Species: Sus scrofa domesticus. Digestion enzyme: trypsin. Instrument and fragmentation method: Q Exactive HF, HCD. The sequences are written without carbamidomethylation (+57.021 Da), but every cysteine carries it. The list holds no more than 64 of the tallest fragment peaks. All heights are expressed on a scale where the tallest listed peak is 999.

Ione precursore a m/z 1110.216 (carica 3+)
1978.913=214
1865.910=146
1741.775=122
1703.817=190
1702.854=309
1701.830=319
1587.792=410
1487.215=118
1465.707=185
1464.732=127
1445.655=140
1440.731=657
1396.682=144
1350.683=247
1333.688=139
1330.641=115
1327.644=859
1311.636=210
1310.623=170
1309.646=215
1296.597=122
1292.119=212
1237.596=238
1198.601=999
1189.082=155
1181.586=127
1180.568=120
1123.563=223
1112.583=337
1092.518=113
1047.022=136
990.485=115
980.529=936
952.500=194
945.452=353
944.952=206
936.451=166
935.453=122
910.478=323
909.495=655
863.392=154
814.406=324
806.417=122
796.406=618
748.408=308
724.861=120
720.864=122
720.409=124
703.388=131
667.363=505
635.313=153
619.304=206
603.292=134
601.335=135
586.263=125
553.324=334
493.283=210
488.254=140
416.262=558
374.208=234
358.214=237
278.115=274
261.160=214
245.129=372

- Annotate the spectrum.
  [(416.262, "y4"), (553.324, "y5 +H"), (667.363, "y6 +N"), (796.406, "y7 +E"), (909.495, "y8 +L"), (980.529, "y9 +A"), (1198.601, "y11 +SM"), (1327.644, "y12 +E"), (1440.731, "y13 +L"), (720.864, "y13^2"), (1587.792, "y14 +F"), (1701.830, "y15 +N"), (1978.913, "y17 +NY"), (1189.082, "y21^2"), (245.129, "b2 +FP"), (358.214, "b3 +L"), (635.313, "b5 +YN"), (748.408, "b6 +L"), (952.500, "b8 +GF"), (1123.563, "b10 +GN"), (1237.596, "b11 +N"), (1350.683, "b12 +L"), (1464.732, "b13 +N"), (1180.568, "y11-H2O"), (1181.586, "y11-NH3"), (1309.646, "y12-H2O"), (1310.623, "y12-NH3"), (935.453, "b8-NH3"), (720.409, "a6"), (261.160, "int FL"), (278.115, "int YN"), (374.208, "int PLY"), (488.254, "int PLYN"), (601.335, "int PLYNL"), (1311.636, "y12-NH3+i")]

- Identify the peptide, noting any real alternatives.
  1) FPLYNLGFGNNLNYNFLESMALENHGLAR | 90%
2) PFLYNLGFGNNLNYNFLESMALENHGLAR | 10%
The order of two neighbouring residues is in doubt.

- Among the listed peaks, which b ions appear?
  b2, b3, b5, b6, b8, b10, b11, b12 and b13.

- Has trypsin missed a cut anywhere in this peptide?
  No.

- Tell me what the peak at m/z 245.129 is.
  m/z 245.129 is due to b2, that is, the first 2 residues (FP), charge 1+.

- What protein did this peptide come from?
  Inter-alpha-trypsin inhibitor heavy chain H3 (ITIH3, A0A8D1VC03), residues 420 to 448 (not unique: other genes encoding it, 7).